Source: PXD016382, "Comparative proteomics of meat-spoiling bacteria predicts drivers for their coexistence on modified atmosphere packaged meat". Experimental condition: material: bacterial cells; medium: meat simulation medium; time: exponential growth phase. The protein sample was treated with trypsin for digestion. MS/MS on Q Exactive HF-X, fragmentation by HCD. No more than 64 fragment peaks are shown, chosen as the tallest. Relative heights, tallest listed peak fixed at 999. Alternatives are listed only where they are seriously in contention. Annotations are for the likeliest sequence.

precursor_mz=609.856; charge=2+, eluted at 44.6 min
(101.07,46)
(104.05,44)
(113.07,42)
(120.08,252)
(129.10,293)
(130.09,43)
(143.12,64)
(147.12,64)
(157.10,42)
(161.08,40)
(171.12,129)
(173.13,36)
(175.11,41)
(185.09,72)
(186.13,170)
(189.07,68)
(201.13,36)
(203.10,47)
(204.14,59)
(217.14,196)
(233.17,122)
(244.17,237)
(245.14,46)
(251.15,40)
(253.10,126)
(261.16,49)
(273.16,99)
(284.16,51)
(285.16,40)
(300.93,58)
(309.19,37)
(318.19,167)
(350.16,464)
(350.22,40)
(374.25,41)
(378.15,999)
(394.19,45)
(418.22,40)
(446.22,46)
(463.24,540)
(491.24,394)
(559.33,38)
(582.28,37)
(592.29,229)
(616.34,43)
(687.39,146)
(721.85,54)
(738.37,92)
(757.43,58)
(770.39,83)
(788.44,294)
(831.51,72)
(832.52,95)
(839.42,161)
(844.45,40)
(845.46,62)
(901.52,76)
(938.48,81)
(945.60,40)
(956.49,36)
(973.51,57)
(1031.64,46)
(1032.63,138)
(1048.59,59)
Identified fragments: {"788.44": "y9", "129.10": "y1-H2O", "120.08": "imm(F)", "186.13": "y2-H2O", "318.19": "b3", "687.39": "y8", "171.12": "b2", "901.52": "y10", "147.12": "y1", "143.12": "a2", "845.46": "b9", "1048.59": "y11", "204.14": "y2", "101.07": "imm(Q)", "130.09": "y1-NH3", "374.25": "y4", "559.33": "y6"}
Potential peptides:
1. VAFITGAGQGIGK 99%
Modifications: none
Chemical formula: C55H91N15O16
Theoretical neutral mass: 1217.6768 Da
Bonds covered: 8 of 12
Precursor neutral mass: 1217.697 Da
Stretches of unproven order: V1-A2, G6-A7, G8-Q9, G10-I11